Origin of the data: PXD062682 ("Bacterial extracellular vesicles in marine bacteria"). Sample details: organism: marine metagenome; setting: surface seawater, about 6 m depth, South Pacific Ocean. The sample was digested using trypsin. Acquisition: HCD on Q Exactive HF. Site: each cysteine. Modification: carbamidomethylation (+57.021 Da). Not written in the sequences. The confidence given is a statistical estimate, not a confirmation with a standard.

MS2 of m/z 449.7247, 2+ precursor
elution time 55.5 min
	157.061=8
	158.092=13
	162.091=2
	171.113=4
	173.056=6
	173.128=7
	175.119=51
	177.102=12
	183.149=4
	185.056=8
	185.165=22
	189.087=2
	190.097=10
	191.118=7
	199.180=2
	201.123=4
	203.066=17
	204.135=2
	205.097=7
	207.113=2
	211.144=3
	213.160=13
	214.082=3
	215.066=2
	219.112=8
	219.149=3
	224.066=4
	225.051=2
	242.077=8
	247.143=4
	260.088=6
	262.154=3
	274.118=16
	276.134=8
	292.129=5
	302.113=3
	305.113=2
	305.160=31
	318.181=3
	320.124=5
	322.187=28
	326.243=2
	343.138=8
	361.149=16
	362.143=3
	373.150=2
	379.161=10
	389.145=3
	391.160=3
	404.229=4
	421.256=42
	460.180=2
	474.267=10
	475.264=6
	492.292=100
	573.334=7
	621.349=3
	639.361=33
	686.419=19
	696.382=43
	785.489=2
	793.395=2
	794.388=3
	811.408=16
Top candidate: SDGFGFLR, fairly high, 95%
Error: +0.4 ppm | Measured neutral mass: 897.435 Da | Peptide ends: one end was not made by the enzyme
Fragment ions:
	157.061=8 = n/a
	158.092=13 = y1-17
	162.091=2 = n/a
	171.113=4 = n/a
	173.056=6 = int(DG)
	173.128=7 = n/a
	175.119=51 = y1
	177.102=12 = int(GF-28)
	183.149=4 = n/a
	185.056=8 = b2-18
	185.165=22 = n/a
	189.087=2 = n/a
	190.097=10 = n/a
	191.118=7 = n/a
	199.180=2 = n/a
	201.123=4 = n/a
	203.066=17 = b2
	204.135=2 = n/a
	205.097=7 = int(GF)
	207.113=2 = n/a
	211.144=3 = n/a
	213.160=13 = n/a
	214.082=3 = n/a
	215.066=2 = n/a
	219.112=8 = n/a
	219.149=3 = n/a
	224.066=4 = n/a
	225.051=2 = n/a
	242.077=8 = b3-18
	247.143=4 = n/a
	260.088=6 = b3
	262.154=3 = n/a
	274.118=16 = n/a
	276.134=8 = n/a
	292.129=5 = n/a
	302.113=3 = n/a
	305.113=2 = n/a
	305.160=31 = n/a
	318.181=3 = int(GFL)
	320.124=5 = int(DGF)
	322.187=28 = n/a
	326.243=2 = n/a
	343.138=8 = n/a
	361.149=16 = n/a
	362.143=3 = n/a
	373.150=2 = n/a
	379.161=10 = n/a
	389.145=3 = b4-18
	391.160=3 = n/a
	404.229=4 = n/a
	421.256=42 = n/a
	460.180=2 = n/a
	474.267=10 = n/a
	475.264=6 = y4-17
	492.292=100 = y4
	573.334=7 = n/a
	621.349=3 = n/a
	639.361=33 = y5
	686.419=19 = n/a
	696.382=43 = y6
	785.489=2 = n/a
	793.395=2 = y7-18
	794.388=3 = y7-17
	811.408=16 = y7